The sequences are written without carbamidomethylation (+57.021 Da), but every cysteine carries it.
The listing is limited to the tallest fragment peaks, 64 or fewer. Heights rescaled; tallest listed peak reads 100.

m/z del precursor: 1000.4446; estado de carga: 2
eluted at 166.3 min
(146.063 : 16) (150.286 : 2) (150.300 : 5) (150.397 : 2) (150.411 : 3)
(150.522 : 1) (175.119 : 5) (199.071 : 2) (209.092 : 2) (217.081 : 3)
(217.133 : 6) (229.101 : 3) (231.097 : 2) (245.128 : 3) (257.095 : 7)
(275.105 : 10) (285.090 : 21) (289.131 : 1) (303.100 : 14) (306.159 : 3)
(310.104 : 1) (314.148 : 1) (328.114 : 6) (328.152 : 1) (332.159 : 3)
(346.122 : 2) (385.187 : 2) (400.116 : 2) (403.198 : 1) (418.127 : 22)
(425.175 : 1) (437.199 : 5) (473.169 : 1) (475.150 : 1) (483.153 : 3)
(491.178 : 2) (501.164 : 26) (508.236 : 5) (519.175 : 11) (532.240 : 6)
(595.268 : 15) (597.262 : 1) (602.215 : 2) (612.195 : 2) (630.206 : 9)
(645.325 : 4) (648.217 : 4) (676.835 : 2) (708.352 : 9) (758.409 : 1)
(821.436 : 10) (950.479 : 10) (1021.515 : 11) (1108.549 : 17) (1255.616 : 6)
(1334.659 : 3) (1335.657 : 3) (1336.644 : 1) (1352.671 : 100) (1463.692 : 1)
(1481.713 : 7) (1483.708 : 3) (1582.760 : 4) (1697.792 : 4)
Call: [+26.0157]-M[+15.9949]EDTEPFSAELLSAMMR (80%)
Fragment ions:
175.119 → y1
306.159 → y2
437.199 → y3
508.236 → y4
595.268 → y5
708.352 → y6
821.436 → y7
950.479 → y8
1021.515 → y9
1108.549 → y10
1255.616 → y11
1352.671 → y12
676.835 → y12^2
1481.713 → y13
1582.760 → y14
1697.792 → y15
303.100 → b2
418.127 → b3
519.175 → b4
648.217 → b5
289.131 → y2-17
1334.659 → y12-18
1463.692 → y13-18
285.090 → b2-18
400.116 → b3-18
501.164 → b4-18
630.206 → b5-18
146.063 → a1
275.105 → a2
491.178 → a4
199.071 → internal-DT-18
217.081 → internal-DT
217.133 → internal-PF-28
231.097 → internal-TE
245.128 → internal-PF
314.148 → internal-PFS-18
328.114 → internal-EDT-18
328.152 → internal-TEP
332.159 → internal-PFS
346.122 → internal-EDT
403.198 → internal-PFSA
532.240 → internal-PFSAE
645.325 → internal-PFSAEL
1335.657 → y12-18+i

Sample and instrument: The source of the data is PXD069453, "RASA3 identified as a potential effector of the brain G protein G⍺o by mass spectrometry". Sample: Mus musculus. Sample details: material: whole brain lysate immunoprecipitate; treatment: anti-Gαo IP, GDP; dose: 100 µM nucleotide; extract: gel plug in-gel tryptic digest. The enzyme used for digestion was trypsin. How were the spectra acquired? On Q Exactive Plus, using HCD.